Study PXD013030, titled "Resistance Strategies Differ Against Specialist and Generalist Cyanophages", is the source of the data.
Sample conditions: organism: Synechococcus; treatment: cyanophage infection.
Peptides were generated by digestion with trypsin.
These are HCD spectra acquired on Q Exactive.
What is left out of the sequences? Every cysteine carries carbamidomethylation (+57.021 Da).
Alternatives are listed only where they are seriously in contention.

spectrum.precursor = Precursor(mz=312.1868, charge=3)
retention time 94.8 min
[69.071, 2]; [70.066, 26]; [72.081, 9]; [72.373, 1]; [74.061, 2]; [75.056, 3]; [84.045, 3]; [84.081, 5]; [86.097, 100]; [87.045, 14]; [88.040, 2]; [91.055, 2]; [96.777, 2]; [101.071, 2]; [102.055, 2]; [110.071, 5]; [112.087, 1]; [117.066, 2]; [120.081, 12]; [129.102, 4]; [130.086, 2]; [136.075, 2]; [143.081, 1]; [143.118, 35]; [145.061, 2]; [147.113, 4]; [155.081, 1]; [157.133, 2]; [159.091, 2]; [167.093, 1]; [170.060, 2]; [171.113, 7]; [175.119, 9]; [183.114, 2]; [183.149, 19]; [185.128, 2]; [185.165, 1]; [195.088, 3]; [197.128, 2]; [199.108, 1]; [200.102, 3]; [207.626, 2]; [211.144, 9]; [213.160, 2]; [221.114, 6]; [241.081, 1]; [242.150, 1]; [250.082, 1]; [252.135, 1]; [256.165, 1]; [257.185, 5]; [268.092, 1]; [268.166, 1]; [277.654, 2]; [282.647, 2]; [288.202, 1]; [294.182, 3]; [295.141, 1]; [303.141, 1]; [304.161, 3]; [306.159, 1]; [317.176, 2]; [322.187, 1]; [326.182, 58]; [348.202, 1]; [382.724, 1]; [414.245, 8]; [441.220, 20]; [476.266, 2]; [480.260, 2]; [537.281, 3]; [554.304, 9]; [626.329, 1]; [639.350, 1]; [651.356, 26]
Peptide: LGIPLHER
Confidence: near certain
Close rivals: none close
Modifications: none; Elemental formula: C42H71N13O11; Theoretical neutral mass: 933.5396 Da; Share of listed intensity explained: 72%; Backbone bonds with an ion: 6 of 7; Observed mass: 933.539 Da; Order not shown by the fragments: L1-G2
Ions assigned: 175.119 is y(1); 304.161 is y(2); 441.220 is y(3); 221.114 is y(3)^2; 554.304 is y(4); 277.654 is y(4)^2; 651.356 is y(5); 326.182 is y(5)^2; 382.724 is y(6)^2; 171.113 is b(2); 537.281 is y(4)-NH3; 317.176 is y(5)-H2O^2; 143.118 is a(2); 183.149 is internal IP-CO; 211.144 is internal IP; 268.166 is internal GIP; 348.202 is internal PLH; 70.066 is imm(P); 84.045 is imm(E-H2O); 86.097 is imm(L/I); 102.055 is imm(E); 110.071 is imm(H); 112.087 is imm(R-NH3)